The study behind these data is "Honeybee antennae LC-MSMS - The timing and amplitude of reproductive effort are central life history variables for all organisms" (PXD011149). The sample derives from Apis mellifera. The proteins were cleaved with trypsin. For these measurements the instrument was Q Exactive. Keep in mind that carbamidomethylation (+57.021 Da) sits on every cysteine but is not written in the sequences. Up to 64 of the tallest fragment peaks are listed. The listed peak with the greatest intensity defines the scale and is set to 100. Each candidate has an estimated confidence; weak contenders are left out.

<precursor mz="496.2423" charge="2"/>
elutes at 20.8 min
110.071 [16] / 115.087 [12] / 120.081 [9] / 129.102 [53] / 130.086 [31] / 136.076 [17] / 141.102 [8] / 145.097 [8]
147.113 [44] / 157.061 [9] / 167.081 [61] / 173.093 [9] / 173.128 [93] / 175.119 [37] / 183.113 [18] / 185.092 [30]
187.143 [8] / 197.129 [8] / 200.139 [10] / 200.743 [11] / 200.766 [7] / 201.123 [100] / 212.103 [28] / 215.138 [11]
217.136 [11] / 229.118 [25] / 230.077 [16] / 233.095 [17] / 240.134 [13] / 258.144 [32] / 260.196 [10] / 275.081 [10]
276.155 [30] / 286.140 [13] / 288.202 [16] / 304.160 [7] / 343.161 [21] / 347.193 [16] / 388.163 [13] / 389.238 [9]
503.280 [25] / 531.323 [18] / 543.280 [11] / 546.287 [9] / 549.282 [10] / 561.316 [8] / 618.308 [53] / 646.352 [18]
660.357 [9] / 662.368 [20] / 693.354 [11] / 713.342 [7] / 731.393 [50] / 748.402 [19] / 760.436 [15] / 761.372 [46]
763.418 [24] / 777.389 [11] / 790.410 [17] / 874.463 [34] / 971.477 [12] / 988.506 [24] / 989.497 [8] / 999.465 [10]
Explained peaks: {"y1 +K": 147.113, "y2 +E": 276.155, "y3 +I": 389.238, "y4 +N": 503.280, "y5 +D": 618.308, "y6 +L": 731.393, "y1-18": 129.102, "y1-17": 130.086, "y2-18": 258.144, "a2": 233.095, "internal LDN": 343.161}
Interpretation: EMLDNIEK - confident, 99%
Modifications: none; Explained intensity: 27%; Bonds covered: 6 of 7; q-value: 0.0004; Protein's organism: Apis mellifera; Measured neutral mass: 990.470 Da; Order not shown by the fragments: E1-M2
Probably co-isolated: SLSDPNIDDEVKR, 3+, precursor 496.58. Ions: y1 175.119, b2 201.123, y4 531.323, y5 646.352, y6 761.372, y7 874.463, y8 988.506